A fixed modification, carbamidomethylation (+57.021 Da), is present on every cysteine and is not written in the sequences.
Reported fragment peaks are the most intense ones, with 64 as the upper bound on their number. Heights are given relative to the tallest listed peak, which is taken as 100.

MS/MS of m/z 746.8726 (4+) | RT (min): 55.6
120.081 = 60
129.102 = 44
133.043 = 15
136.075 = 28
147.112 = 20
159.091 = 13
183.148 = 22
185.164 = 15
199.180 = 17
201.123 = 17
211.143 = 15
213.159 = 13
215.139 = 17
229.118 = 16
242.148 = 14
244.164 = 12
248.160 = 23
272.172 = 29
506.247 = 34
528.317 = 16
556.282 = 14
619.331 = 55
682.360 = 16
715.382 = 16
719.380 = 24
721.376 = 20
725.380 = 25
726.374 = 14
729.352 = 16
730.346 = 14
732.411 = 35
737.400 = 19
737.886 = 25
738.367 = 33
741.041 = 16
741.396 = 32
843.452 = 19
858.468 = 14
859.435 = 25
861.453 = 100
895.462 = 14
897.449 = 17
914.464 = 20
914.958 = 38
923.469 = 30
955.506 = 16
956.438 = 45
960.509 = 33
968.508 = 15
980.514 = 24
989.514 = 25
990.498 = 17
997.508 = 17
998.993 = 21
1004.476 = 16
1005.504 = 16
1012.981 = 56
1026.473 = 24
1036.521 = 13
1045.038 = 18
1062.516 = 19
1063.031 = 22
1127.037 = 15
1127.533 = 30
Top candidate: LKYNAFCELQTYHDQLVELLEETK - 99%
Modified residues: only the fixed ones
Monoisotopic mass: 2983.4637 Da
Error: -0.8 ppm
Intensity explained: 58%
Observed mass: 2983.461 Da
Residues the ladder does not order: L1-F6, C7-E8, T11-Q15
Annotated peaks: 147.112 -> y1, 248.160 -> y2, 506.247 -> y4, 619.331 -> y5, 732.411 -> y6, 861.453 -> y7, 859.435 -> y14²⁺, 923.469 -> y15²⁺, 737.400 -> b6, 1026.473 -> b8, 956.438 -> b15²⁺, 1012.981 -> b16²⁺, 1062.516 -> b17²⁺, 1127.037 -> b18²⁺, 129.102 -> y1-H2O, 715.382 -> y6-NH3, 843.452 -> y7-H2O, 914.464 -> y15-H2O²⁺, 914.958 -> y15-NH3²⁺, 719.380 -> b6-H2O, 1004.476 -> b16-NH3²⁺, 185.164 -> internal LV-CO, 201.123 -> internal VE-CO, 213.159 -> internal LV, 229.118 -> internal VE, 242.148 -> internal LQ, 120.081 -> imm F, 133.043 -> imm C(cam), 136.075 -> imm Y, 1127.533 -> b18²⁺ isotope

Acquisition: Sample details: run type: standard. Fragmentation used: HCD. The sample consists of synthetic peptides.